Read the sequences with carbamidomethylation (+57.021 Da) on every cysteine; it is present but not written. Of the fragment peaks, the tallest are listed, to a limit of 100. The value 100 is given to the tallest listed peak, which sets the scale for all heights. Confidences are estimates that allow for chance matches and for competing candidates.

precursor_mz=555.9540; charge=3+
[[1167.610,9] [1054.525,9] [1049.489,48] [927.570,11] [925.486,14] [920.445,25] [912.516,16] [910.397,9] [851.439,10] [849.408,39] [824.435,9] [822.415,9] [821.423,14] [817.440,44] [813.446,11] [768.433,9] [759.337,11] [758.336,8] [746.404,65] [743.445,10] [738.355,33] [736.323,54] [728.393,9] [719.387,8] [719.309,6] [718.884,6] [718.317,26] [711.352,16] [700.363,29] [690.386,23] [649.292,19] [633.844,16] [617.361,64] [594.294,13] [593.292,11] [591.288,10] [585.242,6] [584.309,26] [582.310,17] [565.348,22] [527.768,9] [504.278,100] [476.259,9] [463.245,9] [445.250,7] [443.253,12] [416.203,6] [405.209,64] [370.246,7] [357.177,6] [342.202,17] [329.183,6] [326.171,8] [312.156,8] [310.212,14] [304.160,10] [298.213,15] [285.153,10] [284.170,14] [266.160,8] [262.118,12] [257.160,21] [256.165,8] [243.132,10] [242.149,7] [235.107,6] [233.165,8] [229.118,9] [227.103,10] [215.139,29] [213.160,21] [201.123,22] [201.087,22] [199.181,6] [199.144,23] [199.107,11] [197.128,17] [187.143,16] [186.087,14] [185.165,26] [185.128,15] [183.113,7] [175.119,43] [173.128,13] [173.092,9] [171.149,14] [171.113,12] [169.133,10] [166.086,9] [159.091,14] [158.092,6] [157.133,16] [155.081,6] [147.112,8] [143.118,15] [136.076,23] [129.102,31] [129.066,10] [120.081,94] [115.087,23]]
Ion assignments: 120.081 immonium F, 157.133 internal LA-CO, 158.092 y1-NH3, 173.092 internal AQ[+0.9840]-CO, 173.128 internal SL-CO, 175.119 y1, 183.113 internal SL-H2O, 185.128 internal LA, 185.165 internal LV-CO, 201.087 internal AQ[+0.9840], 201.123 internal SL, 213.160 internal LV, 215.139 internal Q[+0.9840]L-CO, 243.132 internal Q[+0.9840]L, 304.160 y2, 342.202 internal Q[+0.9840]LV, 405.209 y3, 416.203 b7-H2O++, 504.278 y4, 617.361 y5, 649.292 b5, 718.317 b6-H2O, 728.393 y6-H2O, 736.323 b6, 746.404 y6, 817.440 y7, 849.408 b7, 912.516 y8-H2O, 920.445 b8, 1049.489 b9
Candidate: TRDFESLAQ[+0.9840]LVTER
ID confidence: 99%
Molecular formula: C71H116N20O26 | Theoretical neutral mass: 1664.8370 Da | Precursor mass error: +1.9 ppm | Intensity explained: 52% | Bond coverage: 9 of 13 | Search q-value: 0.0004 | Precursor neutral mass: 1664.840 Da | Stretches of unproven order: T1-E5

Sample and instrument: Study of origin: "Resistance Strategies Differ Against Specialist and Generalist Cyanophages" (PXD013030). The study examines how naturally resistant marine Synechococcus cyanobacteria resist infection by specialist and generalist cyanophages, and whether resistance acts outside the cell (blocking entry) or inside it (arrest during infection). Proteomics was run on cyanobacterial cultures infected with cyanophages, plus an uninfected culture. Experimental condition: organism: Synechococcus; treatment: cyanophage infection. Digested with trypsin. Fragmentation by HCD; spectra measured on Q Exactive.